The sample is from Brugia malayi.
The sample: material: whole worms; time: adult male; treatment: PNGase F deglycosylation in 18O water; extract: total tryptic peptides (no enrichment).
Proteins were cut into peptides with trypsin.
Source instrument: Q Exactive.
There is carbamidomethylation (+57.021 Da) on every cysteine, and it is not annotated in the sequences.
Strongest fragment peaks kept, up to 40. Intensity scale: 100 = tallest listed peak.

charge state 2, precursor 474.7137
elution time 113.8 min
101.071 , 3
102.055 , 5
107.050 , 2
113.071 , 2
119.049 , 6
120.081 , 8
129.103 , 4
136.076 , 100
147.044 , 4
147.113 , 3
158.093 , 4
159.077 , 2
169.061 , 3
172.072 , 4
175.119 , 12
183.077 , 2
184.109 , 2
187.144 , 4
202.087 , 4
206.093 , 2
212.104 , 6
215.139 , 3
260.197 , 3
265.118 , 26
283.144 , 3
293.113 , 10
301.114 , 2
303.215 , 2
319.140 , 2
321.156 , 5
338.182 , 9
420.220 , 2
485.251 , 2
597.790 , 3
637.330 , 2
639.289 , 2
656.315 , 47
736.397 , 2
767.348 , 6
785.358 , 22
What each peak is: y1 +R (175.119), y2 +Y (338.182), y3 +F (485.251), y5 +GN (656.315), y6 +E (785.358), b2 +YE (293.113), y1-NH3 (158.093), y2-NH3 (321.156), y5-NH3 (639.289), y6-H2O (767.348), a2 (265.118), internal GN (172.072), internal EGN (301.114), internal GNF (319.140), E immonium (102.055), F immonium (120.081), Y immonium (136.076)
Suggested sequence: YEGNFYR [very strong]
PTMs: none
Formula: C44H57N11O13
Theoretical neutral mass: 947.4137 Da
Precursor error: -0.9 ppm
Intensity explained: 80%
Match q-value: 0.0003
Organism: Brugia malayi
Measured neutral mass: 947.413 Da
Order not shown by the fragments: G3-N4